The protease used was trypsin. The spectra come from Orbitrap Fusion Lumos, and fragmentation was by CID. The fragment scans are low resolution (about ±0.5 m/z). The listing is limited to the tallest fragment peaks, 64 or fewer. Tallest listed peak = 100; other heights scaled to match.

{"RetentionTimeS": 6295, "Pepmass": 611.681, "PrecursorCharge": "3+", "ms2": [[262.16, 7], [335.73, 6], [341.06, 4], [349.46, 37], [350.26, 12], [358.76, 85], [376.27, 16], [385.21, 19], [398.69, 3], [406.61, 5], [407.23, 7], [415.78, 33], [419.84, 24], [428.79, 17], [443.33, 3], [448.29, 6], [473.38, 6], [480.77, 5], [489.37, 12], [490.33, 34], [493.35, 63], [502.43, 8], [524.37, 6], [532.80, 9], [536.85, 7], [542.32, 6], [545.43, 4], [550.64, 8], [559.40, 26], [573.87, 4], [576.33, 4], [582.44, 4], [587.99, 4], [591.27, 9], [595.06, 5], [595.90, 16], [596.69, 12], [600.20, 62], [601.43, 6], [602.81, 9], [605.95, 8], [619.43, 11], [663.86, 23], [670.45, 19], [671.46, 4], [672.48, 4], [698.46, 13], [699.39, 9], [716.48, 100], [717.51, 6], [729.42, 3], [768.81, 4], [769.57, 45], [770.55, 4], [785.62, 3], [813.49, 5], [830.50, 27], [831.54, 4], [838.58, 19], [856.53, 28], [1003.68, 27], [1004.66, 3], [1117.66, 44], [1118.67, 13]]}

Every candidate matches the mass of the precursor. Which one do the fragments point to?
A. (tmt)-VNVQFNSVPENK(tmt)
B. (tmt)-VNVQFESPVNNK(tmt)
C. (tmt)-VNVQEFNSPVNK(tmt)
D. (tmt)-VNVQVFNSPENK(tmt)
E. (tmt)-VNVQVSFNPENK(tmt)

E, i.e. (tmt)-VNVQVSFNPENK(tmt). b and y ions with a match: 10 for A, 6 for B, 6 for C, 12 for D and 17 for E.

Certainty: 0.99
Peaks accounted for:
y4++ 358.76
y1 376.27
y5++ 415.78
b6-H2O++ 419.84
b6++ 428.79
b2 443.33
y2-NH3 473.38
y6++ 489.37
y2 490.33
b7-H2O++ 493.35
b7++ 502.43
y7++ 532.80
b3 542.32
b8-H2O++ 550.64
b8++ 559.40
y8++ 582.44
y3 619.43
b4 670.45
b4 isotope 671.46
y4-H2O 698.46
y4 716.48
y4 isotope 717.51
b11++ 729.42
b5 769.57
b5 isotope 770.55
y5-NH3 813.49
y5 830.50
y5 isotope 831.54
b6-H2O 838.58
b6 856.53
b7 1003.68
b7 isotope 1004.66
b8 1117.66
b8 isotope 1118.67